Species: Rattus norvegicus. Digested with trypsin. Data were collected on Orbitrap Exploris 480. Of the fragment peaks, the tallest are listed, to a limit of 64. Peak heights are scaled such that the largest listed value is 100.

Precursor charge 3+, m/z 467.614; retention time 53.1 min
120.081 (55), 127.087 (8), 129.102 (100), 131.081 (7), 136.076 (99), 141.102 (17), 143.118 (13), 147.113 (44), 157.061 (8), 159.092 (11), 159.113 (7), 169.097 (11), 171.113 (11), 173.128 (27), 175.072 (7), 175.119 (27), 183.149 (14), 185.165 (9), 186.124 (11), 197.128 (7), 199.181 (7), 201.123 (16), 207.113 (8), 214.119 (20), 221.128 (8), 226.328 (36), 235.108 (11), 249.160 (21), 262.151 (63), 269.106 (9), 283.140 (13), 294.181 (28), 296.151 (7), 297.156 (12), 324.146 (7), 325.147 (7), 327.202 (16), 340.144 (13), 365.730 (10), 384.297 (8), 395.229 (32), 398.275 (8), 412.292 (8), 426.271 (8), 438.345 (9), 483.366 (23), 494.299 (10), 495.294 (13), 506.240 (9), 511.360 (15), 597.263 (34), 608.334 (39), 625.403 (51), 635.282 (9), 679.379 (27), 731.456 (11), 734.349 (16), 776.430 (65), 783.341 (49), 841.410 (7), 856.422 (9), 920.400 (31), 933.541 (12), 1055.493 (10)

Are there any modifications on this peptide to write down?
Negative.

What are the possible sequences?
{"LKGLVNPANVTFK": 0.99}

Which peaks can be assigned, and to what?
147.113 = y1; 294.181 = y2; 395.229 = y3; 494.299 = y4; 608.334 = y5; 679.379 = y6; 776.430 = y7; 412.292 = b4; 511.360 = b5; 625.403 = b6; 129.102 = y1-H2O; 141.102 = b3-H2O++; 495.294 = b10-NH3++; 384.297 = a4; 483.366 = a5; 283.140 = int(NPA); 327.202 = int(LVN); 398.275 = int(KGLV); 120.081 = imm. F

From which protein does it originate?
Acyl-protein thioesterase 1 (Lypla1, P70470), residues 189 to 201.